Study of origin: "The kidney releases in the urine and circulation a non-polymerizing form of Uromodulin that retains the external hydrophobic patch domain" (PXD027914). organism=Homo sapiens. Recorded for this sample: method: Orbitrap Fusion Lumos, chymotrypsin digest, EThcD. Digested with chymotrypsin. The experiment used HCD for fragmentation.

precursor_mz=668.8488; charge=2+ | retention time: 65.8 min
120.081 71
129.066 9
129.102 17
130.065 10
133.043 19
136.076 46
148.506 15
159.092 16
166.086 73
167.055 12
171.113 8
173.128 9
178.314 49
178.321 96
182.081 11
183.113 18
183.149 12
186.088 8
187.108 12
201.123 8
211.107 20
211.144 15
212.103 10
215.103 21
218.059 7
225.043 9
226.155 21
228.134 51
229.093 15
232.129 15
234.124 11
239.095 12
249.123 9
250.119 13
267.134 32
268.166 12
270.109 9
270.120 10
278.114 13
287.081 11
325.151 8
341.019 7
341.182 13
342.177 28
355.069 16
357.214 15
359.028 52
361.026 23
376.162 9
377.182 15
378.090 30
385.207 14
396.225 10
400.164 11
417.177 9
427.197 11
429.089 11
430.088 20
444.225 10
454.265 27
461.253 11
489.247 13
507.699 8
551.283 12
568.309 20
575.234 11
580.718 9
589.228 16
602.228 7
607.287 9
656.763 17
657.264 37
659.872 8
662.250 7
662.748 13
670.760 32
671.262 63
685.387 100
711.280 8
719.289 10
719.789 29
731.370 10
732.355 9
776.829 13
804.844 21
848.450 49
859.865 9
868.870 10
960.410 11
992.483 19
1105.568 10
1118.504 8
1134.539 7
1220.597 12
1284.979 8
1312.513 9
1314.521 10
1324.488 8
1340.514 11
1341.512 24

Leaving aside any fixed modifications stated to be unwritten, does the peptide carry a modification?
None.

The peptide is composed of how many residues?
Residue count: 11.

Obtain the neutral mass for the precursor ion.
The value is 1335.683 Da, the product of (m/z − 1.00728) and 2.

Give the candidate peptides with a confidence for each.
{"LNNFYPKDINV": 0.99}

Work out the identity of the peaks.
685.387 -> y6; 120.081 -> immonium F; 228.134 -> b2; 848.450 -> y7; 136.076 -> immonium Y; 342.177 -> b3; 454.265 -> int PKDI; 215.103 -> y2-NH3; 568.309 -> int PKDIN; 211.107 -> b2-NH3; 992.483 -> b8; 232.129 -> y2; 357.214 -> int KDI; 489.247 -> b4; 341.182 -> int PKD; 461.253 -> a4; 1105.568 -> b9; 376.162 -> int NNF; 325.151 -> b3-NH3

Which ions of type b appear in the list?
b2, b3, b4, b8 and b9.

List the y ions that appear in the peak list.
y2, y6 and y7.